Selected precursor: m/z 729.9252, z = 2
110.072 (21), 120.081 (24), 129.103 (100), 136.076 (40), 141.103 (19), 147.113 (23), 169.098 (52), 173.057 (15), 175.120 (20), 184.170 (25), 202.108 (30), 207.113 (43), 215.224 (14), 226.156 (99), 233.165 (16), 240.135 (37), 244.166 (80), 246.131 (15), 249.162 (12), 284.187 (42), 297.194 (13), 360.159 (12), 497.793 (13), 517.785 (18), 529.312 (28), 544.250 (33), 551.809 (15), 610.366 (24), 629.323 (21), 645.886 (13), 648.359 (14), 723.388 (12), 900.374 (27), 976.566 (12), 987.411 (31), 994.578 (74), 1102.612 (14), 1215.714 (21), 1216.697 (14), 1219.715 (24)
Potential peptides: {"PAAPKPAGNIANLPK": "fairly high, 90%"}
Calculated monoisotopic mass: 1457.8354 Da
Explained intensity: 55%
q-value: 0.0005
Species: Ectocarpus siliculosus
Neutral mass: 1457.836 Da
Ions assigned:
129.103: y1-H2O
141.103: a2
147.113: y1
169.098: b2
226.156: y2-H2O
240.135: b3
244.166: y2
297.194: internal APK
497.793: y10++
551.809: b12++
610.366: y12++
645.886: y13++
648.359: b14-NH3++
994.578: y10
1102.612: b12
1215.714: b13
1219.715: y12

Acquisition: Origin (species): Ectocarpus siliculosus. Recorded for this sample: strain: Ec32; material: histones from isolated nuclei; extract: acid-extracted histones, SDS-PAGE gel band, protease digest. Proteolytic enzyme: trypsin. The instrument in this experiment was Q Exactive HF-X; ions were fragmented by HCD.